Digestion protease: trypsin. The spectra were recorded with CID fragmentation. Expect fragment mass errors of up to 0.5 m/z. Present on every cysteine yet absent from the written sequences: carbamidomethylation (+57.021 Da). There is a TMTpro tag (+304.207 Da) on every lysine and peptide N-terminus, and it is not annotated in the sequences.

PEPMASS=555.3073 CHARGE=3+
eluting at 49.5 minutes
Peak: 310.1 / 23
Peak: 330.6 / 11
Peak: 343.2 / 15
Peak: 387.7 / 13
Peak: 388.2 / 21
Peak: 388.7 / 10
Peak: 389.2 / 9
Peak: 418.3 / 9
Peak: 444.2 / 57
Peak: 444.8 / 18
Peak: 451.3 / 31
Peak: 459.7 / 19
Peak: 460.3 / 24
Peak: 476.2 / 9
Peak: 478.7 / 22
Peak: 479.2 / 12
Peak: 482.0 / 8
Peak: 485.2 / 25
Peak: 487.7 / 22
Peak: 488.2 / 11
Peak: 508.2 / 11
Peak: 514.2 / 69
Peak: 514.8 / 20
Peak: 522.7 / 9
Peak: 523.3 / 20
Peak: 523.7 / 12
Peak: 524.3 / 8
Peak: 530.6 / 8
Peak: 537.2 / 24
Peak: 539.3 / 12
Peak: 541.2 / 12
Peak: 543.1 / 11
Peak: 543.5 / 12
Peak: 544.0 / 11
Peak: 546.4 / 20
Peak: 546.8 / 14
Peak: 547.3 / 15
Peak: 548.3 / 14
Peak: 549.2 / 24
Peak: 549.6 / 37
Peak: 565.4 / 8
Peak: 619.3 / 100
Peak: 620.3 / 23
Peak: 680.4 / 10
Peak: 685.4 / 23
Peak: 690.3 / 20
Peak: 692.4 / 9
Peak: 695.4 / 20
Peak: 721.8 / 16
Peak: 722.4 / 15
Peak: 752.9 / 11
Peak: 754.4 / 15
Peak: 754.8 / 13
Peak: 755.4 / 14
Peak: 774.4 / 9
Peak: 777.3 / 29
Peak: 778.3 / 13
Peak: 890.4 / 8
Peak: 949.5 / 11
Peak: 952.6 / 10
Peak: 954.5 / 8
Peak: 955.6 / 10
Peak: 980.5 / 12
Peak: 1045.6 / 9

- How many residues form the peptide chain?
  The peptide has 12 residues.

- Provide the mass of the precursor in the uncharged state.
  In daltons, 1662.900, from (m/z − 1.00728) × 3.

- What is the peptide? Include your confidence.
  QNINLSAPIM[+15.9949]SR, 99%

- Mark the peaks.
  619.3	y5
690.3	y6
777.3	y7
890.4	y8
774.4	b4
444.2	b5++
1045.6	b7
523.3	b7++
514.2	b7-H2O++
549.6	prec-H2O+++
620.3	y5 iso1
778.3	y7 iso1

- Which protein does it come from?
  DNA replication licensing factor MCM6 (MCM6, Q14566), residues 518 to 529.

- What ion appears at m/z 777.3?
  m/z 777.3 is assigned as y7, that is, the last 7 residues (SAPIMSR), charge 1+.

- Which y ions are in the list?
  y5, y6, y7 and y8.

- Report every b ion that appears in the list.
  b4, b5 and b7.